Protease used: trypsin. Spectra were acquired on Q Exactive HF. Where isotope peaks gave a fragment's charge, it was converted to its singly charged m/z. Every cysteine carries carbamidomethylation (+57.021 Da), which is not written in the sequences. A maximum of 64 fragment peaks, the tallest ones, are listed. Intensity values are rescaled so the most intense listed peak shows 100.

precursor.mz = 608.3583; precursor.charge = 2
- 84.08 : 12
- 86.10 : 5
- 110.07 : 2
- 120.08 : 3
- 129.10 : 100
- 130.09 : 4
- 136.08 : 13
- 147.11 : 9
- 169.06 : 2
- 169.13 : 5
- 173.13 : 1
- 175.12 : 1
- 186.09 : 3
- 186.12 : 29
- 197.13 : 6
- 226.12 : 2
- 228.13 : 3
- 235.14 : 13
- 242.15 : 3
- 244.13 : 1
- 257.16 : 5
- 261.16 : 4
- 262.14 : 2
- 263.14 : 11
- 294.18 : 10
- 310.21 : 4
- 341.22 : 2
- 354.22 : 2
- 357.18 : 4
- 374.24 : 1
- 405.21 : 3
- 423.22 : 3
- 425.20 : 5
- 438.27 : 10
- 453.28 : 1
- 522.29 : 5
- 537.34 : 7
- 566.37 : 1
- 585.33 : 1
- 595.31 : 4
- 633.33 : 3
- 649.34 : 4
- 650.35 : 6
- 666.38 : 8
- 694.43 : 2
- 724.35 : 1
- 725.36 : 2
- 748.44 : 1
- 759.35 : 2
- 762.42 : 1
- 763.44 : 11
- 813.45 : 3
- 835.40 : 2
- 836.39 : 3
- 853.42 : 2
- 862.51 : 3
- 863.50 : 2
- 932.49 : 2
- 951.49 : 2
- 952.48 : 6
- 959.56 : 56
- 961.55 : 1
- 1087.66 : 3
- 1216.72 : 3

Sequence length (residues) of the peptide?
It contains 11 residues.

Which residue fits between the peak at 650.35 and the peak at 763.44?
For a gap of 113.09, the match is leucine or isoleucine (L/I), with residue mass 113.08.

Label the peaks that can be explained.
129.10 y1-H2O, 959.56 y8, 84.08 immonium K-NH3, 763.44 y6, 294.18 y2, 438.27 internal-PVIQ, 147.11 y1, 666.38 internal-PVIQVE, 537.34 internal-PVIQV, 650.35 y5, 522.29 y4, 86.10 immonium L/I, 257.16 b3, 130.09 y1-NH3, 310.21 internal-PVI, 357.18 internal-QVE, 405.21 y3-H2O, 862.51 y7, 120.08 immonium F, 1087.66 y9, 423.22 y3, 633.33 y5-NH3, 341.22 internal-VIQ, 354.22 b4, 694.43 b7, 453.28 b5, 566.37 b6

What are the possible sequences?
AGKPVIQVEFK
Reliability: 99%

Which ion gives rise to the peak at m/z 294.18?
It is y2 at m/z 294.18: the last 2 residues (FK), charge 1+.

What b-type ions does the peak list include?
b3, b4, b5, b6 and b7.

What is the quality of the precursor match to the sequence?
The theoretical value, m/z 608.3584, yields a relative error of -0.2 ppm.